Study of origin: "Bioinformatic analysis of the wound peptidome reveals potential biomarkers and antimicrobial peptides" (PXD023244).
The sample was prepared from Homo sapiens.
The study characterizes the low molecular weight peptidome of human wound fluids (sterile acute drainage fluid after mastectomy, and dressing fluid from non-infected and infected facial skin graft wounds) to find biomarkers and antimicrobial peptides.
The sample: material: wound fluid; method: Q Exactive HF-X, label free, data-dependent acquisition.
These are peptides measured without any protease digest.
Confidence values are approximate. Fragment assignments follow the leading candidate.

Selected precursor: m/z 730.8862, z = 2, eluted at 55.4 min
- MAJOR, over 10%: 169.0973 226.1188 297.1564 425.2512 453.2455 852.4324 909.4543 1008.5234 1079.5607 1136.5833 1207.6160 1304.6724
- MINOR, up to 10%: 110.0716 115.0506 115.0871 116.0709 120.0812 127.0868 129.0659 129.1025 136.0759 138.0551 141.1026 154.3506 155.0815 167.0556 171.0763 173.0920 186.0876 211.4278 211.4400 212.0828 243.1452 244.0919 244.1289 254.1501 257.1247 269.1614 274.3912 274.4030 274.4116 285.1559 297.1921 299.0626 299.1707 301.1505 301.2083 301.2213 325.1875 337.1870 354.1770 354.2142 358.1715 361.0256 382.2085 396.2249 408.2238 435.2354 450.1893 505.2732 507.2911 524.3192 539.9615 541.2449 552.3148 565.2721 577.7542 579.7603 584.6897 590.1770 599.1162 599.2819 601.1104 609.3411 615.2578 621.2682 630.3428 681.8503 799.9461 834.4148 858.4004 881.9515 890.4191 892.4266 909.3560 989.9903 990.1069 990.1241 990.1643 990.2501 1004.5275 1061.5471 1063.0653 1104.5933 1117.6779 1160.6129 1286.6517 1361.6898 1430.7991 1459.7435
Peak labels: 301.1505 = y3 | 358.1715 = y4 | 599.2819 = y7 | 852.4324 = y9 | 909.4543 = y10 | 1008.5234 = y11 | 1079.5607 = y12 | 1136.5833 = y13 | 1207.6160 = y14 | 1304.6724 = y15 | 1361.6898 = y16 | 254.1501 = b3 | 325.1875 = b4 | 382.2085 = b5 | 453.2455 = b6 | 552.3148 = b7 | 609.3411 = b8 | 1160.6129 = b14 | 186.0876 = y2-H2O | 834.4148 = y9-H2O | 892.4266 = y10-NH3 | 1061.5471 = y12-H2O | 1286.6517 = y15-H2O | 435.2354 = b6-H2O | 129.1025 = a2 | 297.1921 = a4 | 354.2142 = a5 | 425.2512 = a6 | 524.3192 = a7 | 127.0868 = GP-CO internal | 129.0659 = AG internal | 141.1026 = PA-CO internal | 155.0815 = GP internal | 169.0973 = PA internal | 226.1188 = PQ internal | 285.1559 = GAVG internal | 297.1564 = PAGA internal | 299.1707 = AGAV internal | 396.2249 = PAGAV internal
Hits:
1) VGPAGAVGPRGPSGPQG: 0.99
Share of listed intensity explained: 74%; Backbone bonds with an ion: 11 of 16; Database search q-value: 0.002; Source protein: Collagen alpha-2(I) chain (COL1A2, P08123); Position in protein: 987-1003; Stretches of unproven order: P9-R10, G11-S13, P15-G17